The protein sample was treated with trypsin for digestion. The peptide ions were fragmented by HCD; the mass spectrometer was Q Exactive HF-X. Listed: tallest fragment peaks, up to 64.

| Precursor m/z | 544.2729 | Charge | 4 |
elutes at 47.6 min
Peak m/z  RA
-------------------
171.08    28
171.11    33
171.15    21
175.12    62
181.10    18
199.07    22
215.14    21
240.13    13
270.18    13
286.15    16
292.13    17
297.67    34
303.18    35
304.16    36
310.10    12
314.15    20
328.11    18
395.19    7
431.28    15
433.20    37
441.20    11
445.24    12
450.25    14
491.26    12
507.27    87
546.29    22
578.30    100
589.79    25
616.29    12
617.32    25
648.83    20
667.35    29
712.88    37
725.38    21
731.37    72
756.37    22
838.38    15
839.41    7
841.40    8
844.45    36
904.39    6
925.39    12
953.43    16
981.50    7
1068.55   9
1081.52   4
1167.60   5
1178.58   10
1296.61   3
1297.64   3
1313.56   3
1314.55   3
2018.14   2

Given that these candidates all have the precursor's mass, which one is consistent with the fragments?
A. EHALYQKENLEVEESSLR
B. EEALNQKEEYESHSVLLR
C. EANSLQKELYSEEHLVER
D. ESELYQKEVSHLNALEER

The peptide is ESELYQKEVSHLNALEER (D). For the b and y ions, the match counts are 1 for A, 1 for B, 3 for C and 13 for D.

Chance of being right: 0.99
Fragment ions:
y1 175.12
b2-H2O 199.07
y2-H2O 286.15
y2 304.16
b3-H2O 328.11
y3 433.20
b4-H2O 441.20
y8^2+ 491.26
y4 546.29
y5 617.32
y11^2+ 648.83
y12^2+ 712.88
y6 731.37
y7 844.45
y8 981.50
y9 1068.55
y10 1167.60